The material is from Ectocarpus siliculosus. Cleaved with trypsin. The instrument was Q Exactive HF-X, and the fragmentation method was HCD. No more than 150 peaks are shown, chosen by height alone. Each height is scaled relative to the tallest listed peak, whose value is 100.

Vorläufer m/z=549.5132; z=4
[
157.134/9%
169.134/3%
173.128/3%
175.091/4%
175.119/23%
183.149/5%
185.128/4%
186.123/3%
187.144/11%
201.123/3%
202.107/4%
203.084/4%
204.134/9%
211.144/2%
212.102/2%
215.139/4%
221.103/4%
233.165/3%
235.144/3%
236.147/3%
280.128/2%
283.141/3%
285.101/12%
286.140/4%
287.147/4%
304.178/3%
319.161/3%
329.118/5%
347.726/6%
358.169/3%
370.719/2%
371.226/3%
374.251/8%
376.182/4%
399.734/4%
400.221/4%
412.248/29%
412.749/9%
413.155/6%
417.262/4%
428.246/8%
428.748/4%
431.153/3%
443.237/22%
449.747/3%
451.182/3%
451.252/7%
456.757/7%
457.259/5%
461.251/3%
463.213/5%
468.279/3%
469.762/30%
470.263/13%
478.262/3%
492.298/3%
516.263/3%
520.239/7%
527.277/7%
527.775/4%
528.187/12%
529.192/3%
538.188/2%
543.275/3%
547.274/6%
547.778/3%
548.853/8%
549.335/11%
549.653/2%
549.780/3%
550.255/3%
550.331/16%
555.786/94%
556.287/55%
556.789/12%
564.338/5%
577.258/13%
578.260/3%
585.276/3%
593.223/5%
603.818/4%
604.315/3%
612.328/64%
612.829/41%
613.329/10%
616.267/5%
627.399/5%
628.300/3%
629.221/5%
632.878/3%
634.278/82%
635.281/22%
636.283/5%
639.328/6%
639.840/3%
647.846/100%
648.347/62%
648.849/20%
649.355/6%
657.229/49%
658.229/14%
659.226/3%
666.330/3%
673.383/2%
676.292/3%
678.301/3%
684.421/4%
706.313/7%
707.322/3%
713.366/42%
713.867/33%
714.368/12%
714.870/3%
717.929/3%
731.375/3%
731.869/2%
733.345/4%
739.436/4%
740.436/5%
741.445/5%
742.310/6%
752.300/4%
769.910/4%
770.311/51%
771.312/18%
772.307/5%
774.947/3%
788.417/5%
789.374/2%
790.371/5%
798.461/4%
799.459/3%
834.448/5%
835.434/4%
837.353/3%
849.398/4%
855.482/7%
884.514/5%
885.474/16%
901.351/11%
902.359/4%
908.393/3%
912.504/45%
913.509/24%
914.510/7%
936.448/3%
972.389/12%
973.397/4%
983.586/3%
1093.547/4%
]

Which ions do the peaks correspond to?
157.134 AL-CO internal, 175.091 MA-CO internal, 175.119 y1, 185.128 AL internal, 203.084 MA internal, 221.103 b2-CH4SO, 285.101 b2, 286.140 LGD internal, 329.118 b5++, 347.726 y5++, 412.248 y6++, 412.749 y6++ isotope, 413.155 b3, 451.182 b7++, 451.252 y3-NH3, 461.251 y7-NH3++, 468.279 y3, 469.762 y7++, 470.263 y7++ isotope, 527.277 y8++, 527.775 y8++ isotope, 528.187 b4, 529.192 b4 isotope, 547.274 y9-NH3++, 547.778 y9-NH3++ isotope, 555.786 y9++, 556.287 y9++ isotope, 556.789 y9++ 2nd isotope, 564.338 y4-NH3, 603.818 y10-NH3++, 604.315 y10-NH3++ isotope, 612.328 y10++, 612.829 y10++ isotope, 613.329 y10++ 2nd isotope, 639.328 y11-NH3++, 647.846 y11++, 648.347 y11++ isotope, 648.849 y11++ 2nd isotope, 649.355 y11++ 3rd isotope, 657.229 b5, 658.229 b5 isotope, 706.313 b6-CH4SO, 707.322 b6-CH4SO isotope, 713.366 y12++, 713.867 y12++ isotope, 714.368 y12++ 2nd isotope, 714.870 y12++ 3rd isotope, 752.300 b6-H2O, 769.910 y13++, 770.311 b6, 771.312 b6 isotope, 837.353 b7-CH4SO, 901.351 b7, 902.359 b7 isotope, 908.393 b8-CH4SO, 972.389 b8, 973.397 b8 isotope, 1093.547 y9-NH3

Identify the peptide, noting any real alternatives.
#1 M[Oxidation]HQDELMALGDDELIHRR (0.99)
Another precursor seems to contribute: FRIPLGGGGGVGGGSGDGK, 3+, precursor 548.95. Ions: 204.134 y2, 304.178 b2, 319.161 y3, 376.182 y4, 417.262 b3, 463.213 y5, 520.239 y6, 577.258 y7, 627.399 b5, 634.278 y8, 684.421 b6, 733.345 y9, 741.445 b7, 790.371 y10, 798.461 b8, 855.482 b9, 912.504 b10